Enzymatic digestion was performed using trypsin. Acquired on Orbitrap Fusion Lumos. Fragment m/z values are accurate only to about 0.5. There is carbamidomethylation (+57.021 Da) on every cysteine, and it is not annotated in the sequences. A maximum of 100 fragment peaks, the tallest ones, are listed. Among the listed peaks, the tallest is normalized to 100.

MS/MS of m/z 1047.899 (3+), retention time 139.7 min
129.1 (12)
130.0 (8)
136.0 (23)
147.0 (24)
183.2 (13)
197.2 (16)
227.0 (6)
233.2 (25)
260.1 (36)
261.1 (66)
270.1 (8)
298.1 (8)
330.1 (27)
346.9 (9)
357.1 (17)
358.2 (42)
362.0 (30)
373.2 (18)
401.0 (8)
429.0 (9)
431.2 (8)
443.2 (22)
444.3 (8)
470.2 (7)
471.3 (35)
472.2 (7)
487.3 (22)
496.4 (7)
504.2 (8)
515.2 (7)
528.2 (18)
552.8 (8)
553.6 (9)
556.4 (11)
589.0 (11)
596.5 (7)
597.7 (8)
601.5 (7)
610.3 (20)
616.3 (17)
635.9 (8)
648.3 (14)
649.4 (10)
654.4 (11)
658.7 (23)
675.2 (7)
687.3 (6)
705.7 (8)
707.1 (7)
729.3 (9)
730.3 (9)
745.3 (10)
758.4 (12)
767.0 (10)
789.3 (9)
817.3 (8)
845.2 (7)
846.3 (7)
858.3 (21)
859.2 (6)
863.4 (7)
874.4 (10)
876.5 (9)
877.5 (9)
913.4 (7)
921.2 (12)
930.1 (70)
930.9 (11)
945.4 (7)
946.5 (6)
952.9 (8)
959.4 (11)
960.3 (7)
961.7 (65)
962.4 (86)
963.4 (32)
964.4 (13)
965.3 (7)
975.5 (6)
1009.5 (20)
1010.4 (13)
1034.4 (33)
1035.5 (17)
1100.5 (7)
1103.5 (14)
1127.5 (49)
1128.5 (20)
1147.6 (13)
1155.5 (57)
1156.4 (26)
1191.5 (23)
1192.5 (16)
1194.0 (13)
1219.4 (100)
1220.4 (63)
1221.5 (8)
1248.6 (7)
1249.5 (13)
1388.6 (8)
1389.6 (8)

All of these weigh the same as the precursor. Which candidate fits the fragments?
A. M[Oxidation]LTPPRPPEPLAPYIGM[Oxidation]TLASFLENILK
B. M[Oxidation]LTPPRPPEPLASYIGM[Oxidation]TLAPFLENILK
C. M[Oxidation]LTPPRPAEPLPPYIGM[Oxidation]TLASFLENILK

Option C. Totals of matched b and y ions: 22 for A, 14 for B and 26 for C.

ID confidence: confident
Annotation: 147.0: y_1, 260.1: y_2, 373.2: y_3, 487.3: y_4, 616.3: y_5, 729.3: y_6, 876.5: y_7, 1034.4: y_9, 1147.6: y_10, 1248.6: y_11, 913.4: y_16(2+), 962.4: y_17(2+), 261.1: b_2, 362.0: b_3, 1009.5: b_9, 1219.4: b_11, 610.3: b_11(2+), 658.7: b_12(2+), 789.3: b_14(2+), 845.2: b_15(2+), 874.4: b_16(2+), 470.2: y_4-NH3, 858.3: y_7-H2O, 945.4: y_8-H2O, 863.4: b_8-NH3, 528.2: a_5, 1191.5: a_11, 136.0: immonium Y, 859.2: y_7-H2O+i, 1010.4: b_9+i, 1035.5: y_9+i, 1220.4: b_11+i